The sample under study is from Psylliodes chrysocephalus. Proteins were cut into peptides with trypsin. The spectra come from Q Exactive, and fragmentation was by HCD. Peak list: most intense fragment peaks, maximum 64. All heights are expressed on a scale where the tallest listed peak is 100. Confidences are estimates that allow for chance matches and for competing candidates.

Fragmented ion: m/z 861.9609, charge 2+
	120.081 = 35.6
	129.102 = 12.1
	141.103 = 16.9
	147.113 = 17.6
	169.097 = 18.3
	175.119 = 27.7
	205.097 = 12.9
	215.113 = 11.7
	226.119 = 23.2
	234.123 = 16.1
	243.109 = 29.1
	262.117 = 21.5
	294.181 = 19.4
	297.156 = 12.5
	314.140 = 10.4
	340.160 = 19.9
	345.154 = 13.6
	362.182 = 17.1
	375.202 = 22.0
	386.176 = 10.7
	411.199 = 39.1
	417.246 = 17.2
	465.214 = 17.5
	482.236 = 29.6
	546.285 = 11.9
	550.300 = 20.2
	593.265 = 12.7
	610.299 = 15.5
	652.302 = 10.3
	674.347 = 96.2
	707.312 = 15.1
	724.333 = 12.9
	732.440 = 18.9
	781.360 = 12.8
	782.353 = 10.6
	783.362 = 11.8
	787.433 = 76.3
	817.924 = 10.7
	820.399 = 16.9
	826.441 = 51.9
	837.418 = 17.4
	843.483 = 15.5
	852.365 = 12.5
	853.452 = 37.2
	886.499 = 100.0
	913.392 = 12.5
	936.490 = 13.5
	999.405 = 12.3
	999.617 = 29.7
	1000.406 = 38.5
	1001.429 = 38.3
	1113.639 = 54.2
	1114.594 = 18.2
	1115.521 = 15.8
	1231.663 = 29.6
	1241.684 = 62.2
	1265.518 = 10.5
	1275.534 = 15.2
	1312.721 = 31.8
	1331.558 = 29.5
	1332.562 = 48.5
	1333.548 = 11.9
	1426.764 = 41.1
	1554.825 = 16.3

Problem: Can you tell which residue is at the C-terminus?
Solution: The residue is arginine (R).

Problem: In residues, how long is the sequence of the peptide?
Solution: Number of residues: 16.

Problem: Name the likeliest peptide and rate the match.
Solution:
  APQNAQNIVIGAELER, 0.99

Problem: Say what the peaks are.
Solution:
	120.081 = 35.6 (none)
	129.102 = 12.1 (none)
	141.103 = 16.9 (a2)
	147.113 = 17.6 (none)
	169.097 = 18.3 (b2)
	175.119 = 27.7 (y1)
	205.097 = 12.9 (none)
	215.113 = 11.7 (int(QN-28))
	226.119 = 23.2 (int(PQ))
	234.123 = 16.1 (none)
	243.109 = 29.1 (int(QN))
	262.117 = 21.5 (none)
	294.181 = 19.4 (none)
	297.156 = 12.5 (b3)
	314.140 = 10.4 (none)
	340.160 = 19.9 (int(PQN))
	345.154 = 13.6 (none)
	362.182 = 17.1 (none)
	375.202 = 22.0 (none)
	386.176 = 10.7 (none)
	411.199 = 39.1 (b4)
	417.246 = 17.2 (y3)
	465.214 = 17.5 (b5-17)
	482.236 = 29.6 (b5)
	546.285 = 11.9 (y4)
	550.300 = 20.2 (none)
	593.265 = 12.7 (b6-17)
	610.299 = 15.5 (b6)
	652.302 = 10.3 (none)
	674.347 = 96.2 (y6)
	707.312 = 15.1 (b7-17)
	724.333 = 12.9 (b7)
	732.440 = 18.9 (none)
	781.360 = 12.8 (none)
	782.353 = 10.6 (none)
	783.362 = 11.8 (none)
	787.433 = 76.3 (y7)
	817.924 = 10.7 (y15-17^2)
	820.399 = 16.9 (b8-17)
	826.441 = 51.9 (y15^2)
	837.418 = 17.4 (b8)
	843.483 = 15.5 (none)
	852.365 = 12.5 (none)
	853.452 = 37.2 (precursor-17^2)
	886.499 = 100.0 (y8)
	913.392 = 12.5 (none)
	936.490 = 13.5 (b9)
	999.405 = 12.3 (none)
	999.617 = 29.7 (none)
	1000.406 = 38.5 (none)
	1001.429 = 38.3 (none)
	1113.639 = 54.2 (none)
	1114.594 = 18.2 (none)
	1115.521 = 15.8 (none)
	1231.663 = 29.6 (none)
	1241.684 = 62.2 (y11)
	1265.518 = 10.5 (none)
	1275.534 = 15.2 (none)
	1312.721 = 31.8 (y12)
	1331.558 = 29.5 (none)
	1332.562 = 48.5 (none)
	1333.548 = 11.9 (none)
	1426.764 = 41.1 (y13)
	1554.825 = 16.3 (y14)

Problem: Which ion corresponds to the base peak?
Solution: The m/z 886.499 peak is y8, meaning the last 8 residues (VIGAELER), charge 1+.

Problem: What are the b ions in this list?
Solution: b2, b3, b4, b5, b6, b7, b8 and b9.

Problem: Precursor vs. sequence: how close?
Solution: Error in ppm: +0.7 (calculated m/z 861.9603).

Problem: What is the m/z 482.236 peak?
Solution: The peak at m/z 482.236 comes from b5, that is, the first 5 residues (APQNA), charge 1+.